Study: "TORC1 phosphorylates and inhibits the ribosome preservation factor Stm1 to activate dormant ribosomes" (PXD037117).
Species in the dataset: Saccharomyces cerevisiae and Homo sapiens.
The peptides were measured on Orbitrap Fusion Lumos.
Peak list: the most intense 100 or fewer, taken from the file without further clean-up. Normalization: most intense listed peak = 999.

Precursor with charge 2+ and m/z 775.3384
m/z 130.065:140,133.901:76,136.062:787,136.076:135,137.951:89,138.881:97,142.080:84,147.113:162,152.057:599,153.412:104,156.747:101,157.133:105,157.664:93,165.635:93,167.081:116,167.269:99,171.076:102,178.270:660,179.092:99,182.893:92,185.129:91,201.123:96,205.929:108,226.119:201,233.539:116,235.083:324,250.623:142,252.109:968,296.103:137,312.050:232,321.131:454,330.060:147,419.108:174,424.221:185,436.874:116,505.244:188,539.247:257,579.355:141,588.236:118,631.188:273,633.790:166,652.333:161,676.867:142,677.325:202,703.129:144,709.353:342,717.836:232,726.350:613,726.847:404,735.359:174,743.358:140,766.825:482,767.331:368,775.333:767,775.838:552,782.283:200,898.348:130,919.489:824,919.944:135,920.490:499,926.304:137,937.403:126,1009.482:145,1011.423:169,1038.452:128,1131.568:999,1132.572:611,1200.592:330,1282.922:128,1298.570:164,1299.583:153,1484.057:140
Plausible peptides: {"NHS[Phospho]PDPIGIDNYK": "99%"}
Modifications: phosphorylation on S3; Chemical formula: C64H97N18O25P; Mass error: +0.8 ppm; Intensity explained: 58%; Residues the ladder does not order: N1-H2, P4-D5, P6-I7, N11-Y12
Interpreted peaks:
immonium Y	136.076
y1	147.113
b2-NH3	235.083
b2	252.109
b3-H3PO4	321.131
b3	419.108
y3	424.221
y4	539.247
b5	631.188
y5	652.333
y6	709.353
precursor-H3PO4^2+	726.350
precursor-H3PO4^2+ M+1	726.847
precursor-NH3^2+	766.825
precursor-NH3^2+ M+1	767.331
precursor^2+	775.333
precursor^2+ M+1	775.838
b8	898.348
y8	919.489
y8 M+1	920.490
b9	1011.423
y10	1131.568
y10 M+1	1132.572
y11-H3PO4	1200.592
y11	1298.570
y11 M+1	1299.583